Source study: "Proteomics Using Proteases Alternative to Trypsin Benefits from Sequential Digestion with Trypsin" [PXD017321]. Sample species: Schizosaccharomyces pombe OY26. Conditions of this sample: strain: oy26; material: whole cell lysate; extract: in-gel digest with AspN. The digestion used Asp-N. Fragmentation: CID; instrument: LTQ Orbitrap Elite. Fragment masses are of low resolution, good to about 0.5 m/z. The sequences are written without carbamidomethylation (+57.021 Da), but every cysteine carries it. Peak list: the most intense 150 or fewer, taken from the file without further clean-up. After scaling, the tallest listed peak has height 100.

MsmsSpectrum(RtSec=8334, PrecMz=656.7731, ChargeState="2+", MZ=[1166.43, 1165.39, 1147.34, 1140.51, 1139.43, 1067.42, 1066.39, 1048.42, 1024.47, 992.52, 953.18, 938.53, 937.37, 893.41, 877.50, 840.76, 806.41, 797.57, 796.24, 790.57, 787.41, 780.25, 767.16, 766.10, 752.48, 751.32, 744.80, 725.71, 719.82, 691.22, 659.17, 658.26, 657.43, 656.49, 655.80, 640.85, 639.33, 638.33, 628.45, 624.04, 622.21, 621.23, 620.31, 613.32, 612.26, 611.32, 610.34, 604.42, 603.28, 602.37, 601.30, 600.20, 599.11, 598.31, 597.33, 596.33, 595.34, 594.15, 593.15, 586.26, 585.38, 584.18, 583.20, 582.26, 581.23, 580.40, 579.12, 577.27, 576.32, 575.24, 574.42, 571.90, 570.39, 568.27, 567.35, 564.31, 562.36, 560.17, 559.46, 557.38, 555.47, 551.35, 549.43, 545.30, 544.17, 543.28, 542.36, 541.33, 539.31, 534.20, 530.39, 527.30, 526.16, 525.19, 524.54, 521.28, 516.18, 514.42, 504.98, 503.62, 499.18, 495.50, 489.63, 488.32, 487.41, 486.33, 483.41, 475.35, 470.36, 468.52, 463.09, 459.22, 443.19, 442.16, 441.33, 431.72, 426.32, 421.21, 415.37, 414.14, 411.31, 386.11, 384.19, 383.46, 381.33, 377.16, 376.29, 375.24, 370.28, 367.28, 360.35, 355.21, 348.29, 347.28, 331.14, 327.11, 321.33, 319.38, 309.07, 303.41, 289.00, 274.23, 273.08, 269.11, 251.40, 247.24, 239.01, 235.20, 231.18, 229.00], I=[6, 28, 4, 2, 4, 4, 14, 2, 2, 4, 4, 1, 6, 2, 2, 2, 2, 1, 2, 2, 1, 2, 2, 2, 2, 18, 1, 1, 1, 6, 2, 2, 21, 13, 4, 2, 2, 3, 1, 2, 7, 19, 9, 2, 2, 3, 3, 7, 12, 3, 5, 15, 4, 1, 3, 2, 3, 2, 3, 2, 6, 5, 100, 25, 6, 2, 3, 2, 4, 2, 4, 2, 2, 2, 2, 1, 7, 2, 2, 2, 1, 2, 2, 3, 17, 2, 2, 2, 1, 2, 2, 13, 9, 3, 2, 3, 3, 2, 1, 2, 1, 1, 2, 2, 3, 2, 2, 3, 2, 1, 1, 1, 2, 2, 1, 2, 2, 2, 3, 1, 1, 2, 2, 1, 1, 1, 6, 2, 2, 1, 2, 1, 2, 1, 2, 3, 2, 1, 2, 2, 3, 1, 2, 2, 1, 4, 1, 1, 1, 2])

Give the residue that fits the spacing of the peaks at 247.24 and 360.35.
Gap: 113.11 | Match: leucine or isoleucine (L/I) | Residue mass: 113.08

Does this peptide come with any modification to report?
Yes, it has acetylation on the N-terminus.

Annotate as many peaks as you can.
y2 +VE (247.24), y3 +L (360.35), y6 +EDF (751.32), y7 +W (937.37), y9 +DS (1139.43), b2 +[Acetyl]-MD (289.00), b5 +SWE (691.22), b7 +DF (953.18), b8 +L (1066.39), b9 +V (1165.39), b4-H2O (544.17), b8-H2O (1048.42), b4-H2O 13C (545.30), y6 13C (752.48), y7 13C (938.53), b8 13C (1067.42), y9 13C (1140.51), b9 13C (1166.43)

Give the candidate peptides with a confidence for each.
[Acetyl]-MDSWEDFLVE
P(correct): 99%
Runners-up: -